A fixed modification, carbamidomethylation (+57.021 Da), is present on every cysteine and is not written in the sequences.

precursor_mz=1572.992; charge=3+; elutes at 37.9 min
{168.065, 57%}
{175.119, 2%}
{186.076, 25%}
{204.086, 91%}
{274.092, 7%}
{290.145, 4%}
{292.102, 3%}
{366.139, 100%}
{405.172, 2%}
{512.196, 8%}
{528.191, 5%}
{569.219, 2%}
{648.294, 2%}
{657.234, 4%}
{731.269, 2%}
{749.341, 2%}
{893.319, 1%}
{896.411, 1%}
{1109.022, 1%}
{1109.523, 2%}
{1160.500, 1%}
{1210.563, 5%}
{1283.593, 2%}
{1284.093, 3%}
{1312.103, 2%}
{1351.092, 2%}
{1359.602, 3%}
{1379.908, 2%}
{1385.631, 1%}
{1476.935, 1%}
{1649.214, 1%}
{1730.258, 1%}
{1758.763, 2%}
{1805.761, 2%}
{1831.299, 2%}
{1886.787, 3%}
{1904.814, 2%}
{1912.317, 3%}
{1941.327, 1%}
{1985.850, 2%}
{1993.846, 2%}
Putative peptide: SLGSGGSVSQLFSNFTGSVDDR carrying about 2499 Da of N-glycan of unsettled composition, taking the precursor as the M+1 isotope peak - highly likely
Ions assigned: 175.12 y(1), 290.15 y(2), 405.17 y(3), 648.29 y(6), 749.34 y(7), 896.41 y(8), 168.07 oxonium HexNAc-2H2O, 186.08 oxonium HexNAc-H2O, 204.09 oxonium HexNAc, 366.14 oxonium HexHexNAc, 512.20 oxonium HexHexNAcFuc, 528.19 oxonium Hex2HexNAc, 1109.02 Y0^2+, 1210.56 Y1^2+, 1283.59 Y1+Fuc^2+, 1312.10 Y2^2+, 1109.52 Y0^2+ M+1, 1284.09 Y1+Fuc^2+ M+1

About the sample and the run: Digestion protease: trypsin. Fragmentation method: HCD.